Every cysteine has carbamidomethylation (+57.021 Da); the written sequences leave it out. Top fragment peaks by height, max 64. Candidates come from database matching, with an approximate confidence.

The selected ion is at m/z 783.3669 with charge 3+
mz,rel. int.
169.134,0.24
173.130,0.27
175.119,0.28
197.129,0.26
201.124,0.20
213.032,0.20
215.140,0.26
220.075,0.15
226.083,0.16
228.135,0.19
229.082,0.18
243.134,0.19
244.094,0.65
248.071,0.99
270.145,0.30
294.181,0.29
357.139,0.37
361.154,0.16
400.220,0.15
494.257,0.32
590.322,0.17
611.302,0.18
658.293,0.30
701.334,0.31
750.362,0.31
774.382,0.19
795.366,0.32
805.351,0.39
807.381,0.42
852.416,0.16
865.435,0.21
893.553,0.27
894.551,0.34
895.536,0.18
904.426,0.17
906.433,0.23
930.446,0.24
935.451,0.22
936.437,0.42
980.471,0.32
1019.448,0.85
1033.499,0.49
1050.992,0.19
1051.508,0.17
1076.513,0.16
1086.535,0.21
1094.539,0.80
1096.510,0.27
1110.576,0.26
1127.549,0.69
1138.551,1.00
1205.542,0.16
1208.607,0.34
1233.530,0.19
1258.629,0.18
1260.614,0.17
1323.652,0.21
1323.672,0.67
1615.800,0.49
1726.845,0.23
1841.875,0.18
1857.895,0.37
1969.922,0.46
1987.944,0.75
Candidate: SCIENEVQQNLHDAVTEYAK
Estimated probability: 0.90
Other candidates: none
PTMs: only the fixed ones | Error: +1.6 ppm | Bond coverage: 6 of 19 | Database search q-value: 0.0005 | Protein match: Centromere/kinetochore protein zw10 homolog (zw10, Q803G9) | Residues: 75-94 | Species: Danio rerio | Stretches of unproven order: S1-C2, E4-E6, V7-Q9, N10-L11, H12-V15, T16-K20
Assignments:
201.12,y2-NH3
220.08,a2
248.07,b2
361.15,b3
611.30,y5
750.36,y13-NH3^2
1033.50,y9
1260.61,y11
1615.80,y14
1726.85,y15-H2O
1841.88,y16-NH3
1969.92,y17-H2O
1987.94,y17

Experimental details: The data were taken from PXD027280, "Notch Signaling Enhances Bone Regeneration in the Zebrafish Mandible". Organism of origin: Danio rerio. Experimental condition: material: regenerating mandible tissue. The peptides come from proteins digested with trypsin. The instrument was Q Exactive HF. Fragment peaks have been charge-reduced to 1+ wherever their charge could be determined.